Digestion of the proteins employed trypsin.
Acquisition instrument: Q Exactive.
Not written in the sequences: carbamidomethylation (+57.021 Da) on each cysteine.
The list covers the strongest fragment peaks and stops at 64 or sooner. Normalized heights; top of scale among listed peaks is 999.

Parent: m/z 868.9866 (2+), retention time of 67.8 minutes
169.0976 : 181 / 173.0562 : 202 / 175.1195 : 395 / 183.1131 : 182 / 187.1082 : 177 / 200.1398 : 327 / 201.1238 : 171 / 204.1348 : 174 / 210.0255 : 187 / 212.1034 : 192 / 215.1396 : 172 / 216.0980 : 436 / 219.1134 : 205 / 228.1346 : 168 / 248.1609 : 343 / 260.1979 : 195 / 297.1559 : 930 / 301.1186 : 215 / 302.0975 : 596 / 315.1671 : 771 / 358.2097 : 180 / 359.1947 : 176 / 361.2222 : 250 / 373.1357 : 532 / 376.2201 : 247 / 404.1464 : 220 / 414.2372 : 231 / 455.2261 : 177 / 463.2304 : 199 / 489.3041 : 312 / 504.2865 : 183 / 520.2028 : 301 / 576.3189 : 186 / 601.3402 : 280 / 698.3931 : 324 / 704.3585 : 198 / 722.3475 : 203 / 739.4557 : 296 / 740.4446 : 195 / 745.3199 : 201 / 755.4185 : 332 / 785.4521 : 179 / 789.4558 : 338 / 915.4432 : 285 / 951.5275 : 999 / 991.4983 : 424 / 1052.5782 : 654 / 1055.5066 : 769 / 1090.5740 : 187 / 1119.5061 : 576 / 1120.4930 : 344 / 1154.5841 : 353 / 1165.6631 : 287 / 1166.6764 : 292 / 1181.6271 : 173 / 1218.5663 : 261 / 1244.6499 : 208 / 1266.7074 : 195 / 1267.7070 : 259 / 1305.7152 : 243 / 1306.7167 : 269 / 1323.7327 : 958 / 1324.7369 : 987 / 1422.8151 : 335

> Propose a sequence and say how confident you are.
VSQVGTLTPDHIIQTK
How sure: near certain

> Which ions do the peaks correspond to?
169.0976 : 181 [b2-H2O] / 173.0562 : 202 [?] / 175.1195 : 395 [?] / 183.1131 : 182 [?] / 187.1082 : 177 [b2] / 200.1398 : 327 [?] / 201.1238 : 171 [?] / 204.1348 : 174 [?] / 210.0255 : 187 [?] / 212.1034 : 192 [?] / 215.1396 : 172 [?] / 216.0980 : 436 [?] / 219.1134 : 205 [?] / 228.1346 : 168 [?] / 248.1609 : 343 [y2] / 260.1979 : 195 [?] / 297.1559 : 930 [b3-H2O] / 301.1186 : 215 [?] / 302.0975 : 596 [?] / 315.1671 : 771 [b3] / 358.2097 : 180 [y3-H2O] / 359.1947 : 176 [y3-NH3] / 361.2222 : 250 [?] / 373.1357 : 532 [?] / 376.2201 : 247 [y3] / 404.1464 : 220 [?] / 414.2372 : 231 [b4] / 455.2261 : 177 [?] / 463.2304 : 199 [internal PDHI] / 489.3041 : 312 [y4] / 504.2865 : 183 [?] / 520.2028 : 301 [?] / 576.3189 : 186 [internal PDHII] / 601.3402 : 280 [?] / 698.3931 : 324 [?] / 704.3585 : 198 [?] / 722.3475 : 203 [?] / 739.4557 : 296 [?] / 740.4446 : 195 [?] / 745.3199 : 201 [?] / 755.4185 : 332 [?] / 785.4521 : 179 [?] / 789.4558 : 338 [?] / 915.4432 : 285 [?] / 951.5275 : 999 [y8] / 991.4983 : 424 [?] / 1052.5782 : 654 [y9] / 1055.5066 : 769 [?] / 1090.5740 : 187 [?] / 1119.5061 : 576 [?] / 1120.4930 : 344 [?] / 1154.5841 : 353 [?] / 1165.6631 : 287 [y10] / 1166.6764 : 292 [y10 M+1] / 1181.6271 : 173 [?] / 1218.5663 : 261 [?] / 1244.6499 : 208 [?] / 1266.7074 : 195 [y11] / 1267.7070 : 259 [y11 M+1] / 1305.7152 : 243 [y12-H2O] / 1306.7167 : 269 [y12-H2O M+1] / 1323.7327 : 958 [y12] / 1324.7369 : 987 [y12 M+1] / 1422.8151 : 335 [?]

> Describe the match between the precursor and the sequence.
Computed m/z 868.9807, giving +6.8 ppm error.